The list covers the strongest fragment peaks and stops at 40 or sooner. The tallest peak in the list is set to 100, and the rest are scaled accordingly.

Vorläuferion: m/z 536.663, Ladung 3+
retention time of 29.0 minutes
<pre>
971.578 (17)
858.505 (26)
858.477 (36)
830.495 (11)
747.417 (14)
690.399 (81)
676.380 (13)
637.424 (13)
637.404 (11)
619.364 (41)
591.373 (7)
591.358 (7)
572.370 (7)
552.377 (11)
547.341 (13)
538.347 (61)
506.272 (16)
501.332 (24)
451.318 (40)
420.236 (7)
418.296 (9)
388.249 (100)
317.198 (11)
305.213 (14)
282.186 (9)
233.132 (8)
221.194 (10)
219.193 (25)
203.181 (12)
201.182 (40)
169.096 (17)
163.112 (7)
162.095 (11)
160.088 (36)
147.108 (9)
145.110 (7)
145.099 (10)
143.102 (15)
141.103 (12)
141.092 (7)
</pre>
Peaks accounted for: 451.318 = y1 +K[iTRAQ8plex]; 418.296 = b1 +[iTRAQ8plex]-L; 547.341 = b2 +E; 676.380 = b3 +E; 747.417 = b4 +A; 305.213 = tag ion
Top hit: [iTRAQ8plex]-LEEAPLVTK[iTRAQ8plex], probable
Chemical formula: C59[13C]14H126N16[15N]2O21
Calculated monoisotopic mass: 1606.9755 Da
Intensity explained: 13%
Bonds covered: 5 of 8
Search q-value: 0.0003
Protein match: Tether containing UBX domain for GLUT4 (Aspscr1, Q8VBT9)
Location: 362-370
Protein's organism: Mus musculus
Measured neutral mass: 1606.967 Da

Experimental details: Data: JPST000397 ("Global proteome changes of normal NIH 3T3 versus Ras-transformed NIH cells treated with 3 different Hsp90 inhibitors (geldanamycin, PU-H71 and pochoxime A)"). Sample species: Mus musculus. Sample conditions: material: cultured fibroblast cells; time: 24 h treatment; medium: DMEM with 10% fetal bovine serum; mixed in run: normal NIH-3T3 and Ras-transformed NIH-3T3 cells treated with vehicle (DMSO), geldanamycin, PU-H71 or pochoxime A. The protein sample was treated with trypsin for digestion. Spectra were acquired on TripleTOF 5600.